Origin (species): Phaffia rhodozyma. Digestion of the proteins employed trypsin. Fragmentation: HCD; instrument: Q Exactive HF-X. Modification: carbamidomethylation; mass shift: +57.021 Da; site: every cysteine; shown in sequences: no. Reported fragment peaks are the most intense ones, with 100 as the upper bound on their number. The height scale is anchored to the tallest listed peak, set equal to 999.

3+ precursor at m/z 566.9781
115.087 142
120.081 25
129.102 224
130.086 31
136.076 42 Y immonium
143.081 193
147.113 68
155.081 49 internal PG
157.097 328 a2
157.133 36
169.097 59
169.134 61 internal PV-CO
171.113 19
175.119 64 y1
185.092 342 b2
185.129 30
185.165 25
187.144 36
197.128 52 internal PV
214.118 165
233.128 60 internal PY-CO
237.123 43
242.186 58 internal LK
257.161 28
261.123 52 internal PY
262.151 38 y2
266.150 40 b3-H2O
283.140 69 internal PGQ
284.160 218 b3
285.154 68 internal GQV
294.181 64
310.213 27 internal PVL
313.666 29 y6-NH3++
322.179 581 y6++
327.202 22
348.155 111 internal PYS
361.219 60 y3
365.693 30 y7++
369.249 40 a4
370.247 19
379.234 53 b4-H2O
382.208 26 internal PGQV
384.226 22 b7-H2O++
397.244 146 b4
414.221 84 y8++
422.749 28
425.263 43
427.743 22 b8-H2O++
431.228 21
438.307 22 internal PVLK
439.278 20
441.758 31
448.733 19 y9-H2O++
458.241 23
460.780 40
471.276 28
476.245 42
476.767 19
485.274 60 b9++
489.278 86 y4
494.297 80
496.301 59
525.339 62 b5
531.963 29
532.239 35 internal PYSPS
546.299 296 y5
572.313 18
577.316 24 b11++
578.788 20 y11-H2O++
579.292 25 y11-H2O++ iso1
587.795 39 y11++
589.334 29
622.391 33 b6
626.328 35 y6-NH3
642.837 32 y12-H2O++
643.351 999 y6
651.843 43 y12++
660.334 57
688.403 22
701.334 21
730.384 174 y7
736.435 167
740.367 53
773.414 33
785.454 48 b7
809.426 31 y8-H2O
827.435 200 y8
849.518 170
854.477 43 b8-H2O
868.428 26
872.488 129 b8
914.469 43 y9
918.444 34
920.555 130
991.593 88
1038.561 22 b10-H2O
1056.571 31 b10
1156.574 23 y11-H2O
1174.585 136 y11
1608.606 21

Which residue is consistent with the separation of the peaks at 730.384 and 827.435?
The gap equals 97.051 and corresponds to proline (P), which has a residue mass of 97.053.

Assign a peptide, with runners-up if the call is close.
SPVLKPYSPSPGQVSR 0.99

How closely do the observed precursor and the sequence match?
Using the theoretical m/z of 566.9773, one obtains an error of +1.4 ppm.